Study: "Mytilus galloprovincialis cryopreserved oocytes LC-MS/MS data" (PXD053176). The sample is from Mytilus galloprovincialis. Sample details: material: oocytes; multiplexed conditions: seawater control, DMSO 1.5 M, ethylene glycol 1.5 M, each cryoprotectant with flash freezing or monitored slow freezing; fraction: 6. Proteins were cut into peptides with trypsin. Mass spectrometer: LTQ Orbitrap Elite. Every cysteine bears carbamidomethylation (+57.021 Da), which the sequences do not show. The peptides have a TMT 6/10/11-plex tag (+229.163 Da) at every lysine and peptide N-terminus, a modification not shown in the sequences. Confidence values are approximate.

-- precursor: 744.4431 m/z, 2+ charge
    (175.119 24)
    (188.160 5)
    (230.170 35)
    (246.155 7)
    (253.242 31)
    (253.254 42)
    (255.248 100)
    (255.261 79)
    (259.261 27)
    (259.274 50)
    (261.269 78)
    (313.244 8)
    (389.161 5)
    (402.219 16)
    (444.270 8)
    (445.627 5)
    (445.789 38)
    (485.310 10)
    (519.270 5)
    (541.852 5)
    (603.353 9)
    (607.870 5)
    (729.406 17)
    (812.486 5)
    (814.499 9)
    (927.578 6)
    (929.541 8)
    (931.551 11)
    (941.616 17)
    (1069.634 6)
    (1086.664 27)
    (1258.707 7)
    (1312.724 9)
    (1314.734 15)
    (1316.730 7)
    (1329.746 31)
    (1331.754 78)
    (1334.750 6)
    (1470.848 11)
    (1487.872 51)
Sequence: GDKPIICAR
Confidence in the match: probable
Formula: C59[13C]8H116N16[15N]2O17S; Share of listed intensity explained: 23%; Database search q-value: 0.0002; Species: Mytilus galloprovincialis; Residues the ladder does not order: G1-D2, P4-I5
Identified fragments:
m/z 1487.872: precursor
m/z 230.170: whole tag
m/z 1086.664: y7
m/z 175.119: y1
m/z 729.406: y6
m/z 402.219: b2
m/z 485.310: b5++
m/z 246.155: y2
m/z 1069.634: y7-NH3
m/z 389.161: y3-NH3
m/z 541.852: b6++
m/z 519.270: y4